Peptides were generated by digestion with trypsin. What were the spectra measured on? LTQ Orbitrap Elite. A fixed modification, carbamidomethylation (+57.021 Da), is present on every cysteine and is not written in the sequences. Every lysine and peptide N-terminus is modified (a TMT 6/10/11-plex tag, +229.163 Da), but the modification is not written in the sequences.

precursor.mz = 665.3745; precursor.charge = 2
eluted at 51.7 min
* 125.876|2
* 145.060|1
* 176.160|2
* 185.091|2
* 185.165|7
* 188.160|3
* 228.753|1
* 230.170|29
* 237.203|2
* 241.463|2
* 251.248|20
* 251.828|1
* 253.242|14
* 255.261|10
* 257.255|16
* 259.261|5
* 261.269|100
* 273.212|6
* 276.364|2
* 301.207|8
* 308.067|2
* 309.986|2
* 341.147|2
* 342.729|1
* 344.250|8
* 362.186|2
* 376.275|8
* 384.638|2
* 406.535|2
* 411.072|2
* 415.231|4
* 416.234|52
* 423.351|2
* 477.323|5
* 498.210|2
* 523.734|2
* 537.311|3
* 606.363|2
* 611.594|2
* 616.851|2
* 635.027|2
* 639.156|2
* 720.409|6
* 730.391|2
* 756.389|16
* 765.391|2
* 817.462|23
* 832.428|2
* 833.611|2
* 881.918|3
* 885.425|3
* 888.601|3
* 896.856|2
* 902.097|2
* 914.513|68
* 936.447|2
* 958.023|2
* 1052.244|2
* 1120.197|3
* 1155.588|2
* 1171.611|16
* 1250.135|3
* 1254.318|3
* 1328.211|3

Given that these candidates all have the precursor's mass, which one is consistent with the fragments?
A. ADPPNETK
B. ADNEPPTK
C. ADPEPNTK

A
Series b and y, matched ions: 8 for A, 5 for B and 6 for C.

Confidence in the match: 99%
Peak annotations: 230.170 (intact tag), 273.212 (a1+), 301.207 (b1+), 341.147 (int PNE), 376.275 (y1+), 416.234 (b2+), 477.323 (y2+), 606.363 (y3+), 720.409 (y4+), 817.462 (y5+), 914.513 (y6+)